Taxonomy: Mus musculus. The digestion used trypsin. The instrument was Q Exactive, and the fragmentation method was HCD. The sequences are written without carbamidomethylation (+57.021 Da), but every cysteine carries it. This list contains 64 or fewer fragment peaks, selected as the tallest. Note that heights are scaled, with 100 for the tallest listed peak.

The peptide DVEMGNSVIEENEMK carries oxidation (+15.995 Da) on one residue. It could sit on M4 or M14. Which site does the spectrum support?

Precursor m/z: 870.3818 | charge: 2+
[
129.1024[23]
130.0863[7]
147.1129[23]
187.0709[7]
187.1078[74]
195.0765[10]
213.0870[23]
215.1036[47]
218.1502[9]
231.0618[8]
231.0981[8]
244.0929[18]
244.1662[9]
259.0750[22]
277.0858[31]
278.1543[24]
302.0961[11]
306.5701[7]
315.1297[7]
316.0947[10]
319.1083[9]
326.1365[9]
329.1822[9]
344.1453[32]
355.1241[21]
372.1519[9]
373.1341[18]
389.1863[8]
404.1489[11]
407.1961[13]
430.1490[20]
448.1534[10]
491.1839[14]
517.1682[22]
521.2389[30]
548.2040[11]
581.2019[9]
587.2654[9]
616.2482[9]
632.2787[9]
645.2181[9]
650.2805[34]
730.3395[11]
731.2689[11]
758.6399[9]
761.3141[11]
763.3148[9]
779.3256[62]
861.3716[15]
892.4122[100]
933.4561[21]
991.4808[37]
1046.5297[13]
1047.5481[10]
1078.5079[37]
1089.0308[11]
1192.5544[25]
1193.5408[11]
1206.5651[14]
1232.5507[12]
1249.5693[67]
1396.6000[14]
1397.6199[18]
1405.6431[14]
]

site: M4 | peptide: DVEM[Oxidation]GNSVIEENEMK. Localization to M4 is in line with y6 at 779.3256, y7 at 892.4122 and y11 at 1249.5693; localization to M14 is not.

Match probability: 0.99
Marked peaks: y1-H2O (129.10), y1-NH3 (130.09), y1 (147.11), a2 (187.11), b2 (215.10), int EN (244.09), int EM[Oxidation]-H2O (259.08), int EM[Oxidation] (277.09), y2 (278.15), int M[Oxidation]GN (319.11), b3-H2O (326.14), b3 (344.15), int EEN-H2O (355.12), int EEN (373.13), y3-H2O (389.19), y3 (407.20), int EM[Oxidation]GN (448.15), b4 (491.18), y4 (521.24), b5 (548.20), y5-H2O (632.28), b6-NH3 (645.22), y5 (650.28), b7-H2O (731.27), y6-H2O (761.31), y6 (779.33), precursor-H2O++ (861.37), y7 (892.41), y8 (991.48), y9 (1078.51), y10 (1192.55), y11-NH3 (1232.55), y11 (1249.57), y12 (1396.60)